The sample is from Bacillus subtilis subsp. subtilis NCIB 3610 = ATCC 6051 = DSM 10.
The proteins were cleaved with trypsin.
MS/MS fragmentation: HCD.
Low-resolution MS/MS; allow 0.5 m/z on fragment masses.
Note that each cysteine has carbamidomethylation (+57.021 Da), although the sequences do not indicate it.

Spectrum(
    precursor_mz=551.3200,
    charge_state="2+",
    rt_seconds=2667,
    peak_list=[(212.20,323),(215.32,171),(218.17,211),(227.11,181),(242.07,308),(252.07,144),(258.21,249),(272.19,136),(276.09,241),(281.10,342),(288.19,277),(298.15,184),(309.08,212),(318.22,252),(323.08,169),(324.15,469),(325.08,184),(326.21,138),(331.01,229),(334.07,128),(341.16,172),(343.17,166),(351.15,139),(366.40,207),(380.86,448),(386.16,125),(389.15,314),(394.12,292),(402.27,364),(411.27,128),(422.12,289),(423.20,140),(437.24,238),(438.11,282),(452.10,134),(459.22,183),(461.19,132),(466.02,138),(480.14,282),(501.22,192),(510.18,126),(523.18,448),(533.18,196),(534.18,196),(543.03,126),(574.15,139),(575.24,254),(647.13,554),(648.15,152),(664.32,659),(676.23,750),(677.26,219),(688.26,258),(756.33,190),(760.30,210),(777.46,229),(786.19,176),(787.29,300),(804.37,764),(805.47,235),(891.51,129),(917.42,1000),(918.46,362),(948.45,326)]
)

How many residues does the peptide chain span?
Number of residues: 9.

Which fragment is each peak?
276.09  y2 +EK
389.15  y3 +I
575.24  y4 +W
288.19  y4(2+)
676.23  y5 +T
804.37  y6 +Q
917.42  y7 +L
459.22  y7(2+)
298.15  b3 +ALL
510.18  b5-NH3
677.26  y5 isotope
805.47  y6 isotope
918.46  y7 isotope

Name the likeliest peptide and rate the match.
* ALLQTWIEK: very strong

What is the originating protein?
Polyketide synthase PksL (pksL, Q05470), residues 3409 to 3417.

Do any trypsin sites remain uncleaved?
There are none.